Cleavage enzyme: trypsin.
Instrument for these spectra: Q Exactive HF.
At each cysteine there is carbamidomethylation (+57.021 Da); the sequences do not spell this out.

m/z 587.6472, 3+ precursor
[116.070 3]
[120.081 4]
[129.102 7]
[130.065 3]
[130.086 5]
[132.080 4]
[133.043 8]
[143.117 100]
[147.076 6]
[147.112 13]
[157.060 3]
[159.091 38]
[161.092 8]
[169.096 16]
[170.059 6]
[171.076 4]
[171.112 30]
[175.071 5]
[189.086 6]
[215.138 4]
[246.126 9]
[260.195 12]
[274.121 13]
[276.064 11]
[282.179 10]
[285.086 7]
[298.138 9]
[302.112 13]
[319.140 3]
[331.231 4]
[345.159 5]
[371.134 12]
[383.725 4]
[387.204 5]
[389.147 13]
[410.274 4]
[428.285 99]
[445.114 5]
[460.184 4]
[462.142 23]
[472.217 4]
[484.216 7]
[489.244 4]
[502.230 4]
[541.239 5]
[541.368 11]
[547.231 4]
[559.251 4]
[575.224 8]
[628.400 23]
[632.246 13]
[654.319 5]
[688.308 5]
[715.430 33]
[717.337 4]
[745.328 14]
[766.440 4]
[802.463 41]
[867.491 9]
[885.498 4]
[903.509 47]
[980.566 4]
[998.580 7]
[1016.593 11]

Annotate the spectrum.
y1 (147.11) | y2 (260.20) | y3 (331.23) | y4 (428.29) | y5 (541.37) | y6 (628.40) | y7 (715.43) | y8 (802.46) | y9 (903.51) | y10 (1016.59) | b2 (171.11) | b4 (472.22) | b5 (632.25) | b6 (745.33) | y1-H2O (129.10) | y1-NH3 (130.09) | y4-H2O (410.27) | y9-H2O (885.50) | y10-H2O (998.58) | a2 (143.12) | a6 (717.34) | internal SS-CO (147.08) | internal SS-H2O (157.06) | internal TS-CO (161.09) | internal PA (169.10) | internal TS-H2O (171.08) | internal SS (175.07) | internal TS (189.09) | internal LT (215.14) | internal CL-CO (246.13) | internal CL (274.12) | internal DC (276.06) | internal LPA (282.18) | internal WD (302.11) | internal CLL (387.20) | internal DCL (389.15) | internal WDC (462.14) | internal DCLL (502.23) | internal WDCL (575.22) | imm(C(cam)) (133.04) | imm(W) (159.09)

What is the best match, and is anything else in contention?
* AVWDCLLTSSSLPAIK 99%